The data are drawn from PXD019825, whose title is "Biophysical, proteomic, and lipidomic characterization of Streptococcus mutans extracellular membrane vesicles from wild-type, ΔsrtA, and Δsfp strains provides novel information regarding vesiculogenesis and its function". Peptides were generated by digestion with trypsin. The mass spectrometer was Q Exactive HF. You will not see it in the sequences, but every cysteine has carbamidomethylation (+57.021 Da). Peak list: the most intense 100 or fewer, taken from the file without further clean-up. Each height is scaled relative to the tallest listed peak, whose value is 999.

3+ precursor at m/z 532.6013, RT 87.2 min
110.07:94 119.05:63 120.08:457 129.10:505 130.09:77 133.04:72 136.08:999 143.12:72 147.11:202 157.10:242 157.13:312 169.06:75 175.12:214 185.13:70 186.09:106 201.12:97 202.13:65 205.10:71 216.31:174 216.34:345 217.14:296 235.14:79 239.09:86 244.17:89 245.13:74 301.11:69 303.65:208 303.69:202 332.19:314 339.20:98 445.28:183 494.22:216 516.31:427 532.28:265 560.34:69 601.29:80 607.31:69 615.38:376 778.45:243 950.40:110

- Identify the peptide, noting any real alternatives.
  GQDMICIYVAIGQK, firm, 99%

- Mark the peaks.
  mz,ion
147.11,y1
332.19,y3
445.28,y4
516.31,y5
615.38,y6
778.45,y7
186.09,b2
301.11,b3
129.10,y1-H2O
130.09,y1-NH3
169.06,b2-NH3
157.13,int AI-CO
185.13,int AI
217.14,int MI-CO
245.13,int MI
133.04,Imm-C(cam)
136.08,Imm-Y

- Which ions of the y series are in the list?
  y1, y3, y4, y5, y6 and y7.

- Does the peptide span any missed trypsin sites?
  None were missed.

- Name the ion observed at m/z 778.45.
  m/z 778.45 is assigned as y7, that is, the last 7 residues (YVAIGQK), charge 1+.